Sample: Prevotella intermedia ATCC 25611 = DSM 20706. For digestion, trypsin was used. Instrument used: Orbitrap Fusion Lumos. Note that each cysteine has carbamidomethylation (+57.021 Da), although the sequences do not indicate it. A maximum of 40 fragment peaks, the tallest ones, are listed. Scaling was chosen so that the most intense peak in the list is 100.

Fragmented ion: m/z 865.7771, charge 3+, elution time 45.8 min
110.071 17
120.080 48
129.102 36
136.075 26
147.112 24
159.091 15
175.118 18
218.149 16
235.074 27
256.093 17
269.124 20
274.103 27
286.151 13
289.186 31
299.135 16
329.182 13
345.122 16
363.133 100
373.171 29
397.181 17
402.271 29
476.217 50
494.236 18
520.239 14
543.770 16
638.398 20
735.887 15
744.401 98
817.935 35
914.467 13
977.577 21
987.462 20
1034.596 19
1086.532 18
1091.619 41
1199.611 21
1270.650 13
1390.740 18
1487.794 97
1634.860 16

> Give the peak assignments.
- y(1), 147.112
- y(2), 218.149
- y(3), 289.186
- y(4), 402.271
- y(6), 638.398
- y(9), 977.577
- y(10), 1034.596
- y(11), 1091.619
- y(14), 1390.740
- y(15), 1487.794
- y(15)^2+, 744.401
- y(16), 1634.860
- y(16)^2+, 817.935
- b(2), 235.074
- b(3), 363.133
- b(4), 476.217
- y(1)-H2O, 129.102
- y(15)-NH3^2+, 735.887
- b(3)-CH4SO, 299.135
- b(3)-H2O, 345.122
- int DSA-H2O, 256.093
- int PGN, 269.124
- int DSA, 274.103
- int SQL, 329.182
- int DSAV, 373.171
- int PGNQ, 397.181
- imm(H), 110.071
- imm(F), 120.080

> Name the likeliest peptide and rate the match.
{"M(ox)SQLLDSAVFPGNQGGPLEHVIAAK": "secure, 99%"}

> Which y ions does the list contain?
y1, y2, y3, y4, y6, y9, y10, y11, y14, y15 and y16.

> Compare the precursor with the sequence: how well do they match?
Expected m/z 865.7794; deviation -2.6 ppm.